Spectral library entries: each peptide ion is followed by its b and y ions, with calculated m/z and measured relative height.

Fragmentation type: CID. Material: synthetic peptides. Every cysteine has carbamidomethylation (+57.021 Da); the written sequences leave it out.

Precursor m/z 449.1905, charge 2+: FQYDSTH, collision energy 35
156.077,3% "y1"; 276.134,55% "b2"
344.156,4% "y3"; 375.656,6% "y6^2"
439.198,2% "b3"; 459.183,9% "y4"
554.225,2% "b4"; 622.247,100% "y5"
641.257,2% "b5"; 750.305,3% "y6"

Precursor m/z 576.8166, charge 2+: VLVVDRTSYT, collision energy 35
213.160,30% "b2"; 283.129,17% "y2"
312.228,25% "b3"; 370.161,2% "y3"
411.297,10% "b4"; 435.756,2% "b8^2"
471.209,25% "y4"; 517.287,35% "b9^2"
526.324,6% "b5"; 527.282,5% "y9^2"
627.310,7% "y5"; 682.425,10% "b6"
742.337,38% "y6"; 783.472,12% "b7"
841.405,73% "y7"; 870.504,42% "b8"
940.473,100% "y8"; 1033.568,28% "b9"
1053.557,2% "y9"

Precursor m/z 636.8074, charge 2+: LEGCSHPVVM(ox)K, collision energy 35
243.134,6% "b2"; 294.148,10% "y2"
295.173,2% "y5^2"; 300.155,3% "b3"
393.217,12% "y3"; 460.186,4% "b4"
487.233,4% "y8^2"; 490.237,1% "b9^2"
492.285,3% "y4"; 515.744,100% "y9^2"
547.218,2% "b5"; 563.755,3% "b10^2"
580.265,13% "y10^2"; 589.338,66% "y5"
684.277,50% "b6"; 726.397,13% "y6"
781.330,2% "b7"; 813.429,18% "y7"
880.398,21% "b8"; 973.459,3% "y8"
979.467,28% "b9"; 1030.481,23% "y9"
1126.502,16% "b10"

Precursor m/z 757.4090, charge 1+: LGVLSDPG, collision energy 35
270.181,4% "b3"; 383.265,8% "b4"
470.297,4% "b5"; 488.235,3% "y5"
585.324,100% "b6"; 587.304,2% "y6"
682.377,10% "b7"

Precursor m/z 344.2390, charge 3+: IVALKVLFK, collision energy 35
213.160,12% "b2"; 253.670,2% "y4^2"
374.260,2% "y6^2"; 407.265,1% "y3"
409.779,100% "y7^2"; 459.313,18% "y8^2"
506.334,1% "y4"

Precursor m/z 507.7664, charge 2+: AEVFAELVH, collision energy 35
156.077,5% "y1"; 201.087,45% "b2"
255.145,7% "y2"; 284.658,11% "y5^2"
300.155,32% "b3"; 358.192,2% "y6^2"
368.229,10% "y3"; 407.727,37% "y7^2"
447.224,16% "b4"; 472.248,4% "y8^2"
497.272,17% "y4"; 518.261,7% "b5"
568.309,46% "y5"; 647.304,9% "b6"
715.377,100% "y6"; 760.388,7% "b7"
814.446,80% "y7"; 859.456,7% "b8"

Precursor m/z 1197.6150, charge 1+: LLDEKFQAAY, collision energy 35
471.245,13% "b4"; 599.282,27% "y5"
727.377,7% "y6"; 746.408,47% "b6"
856.420,33% "y7"; 874.467,40% "b7"
945.504,67% "b8"; 971.447,7% "y8"
1016.541,100% "b9"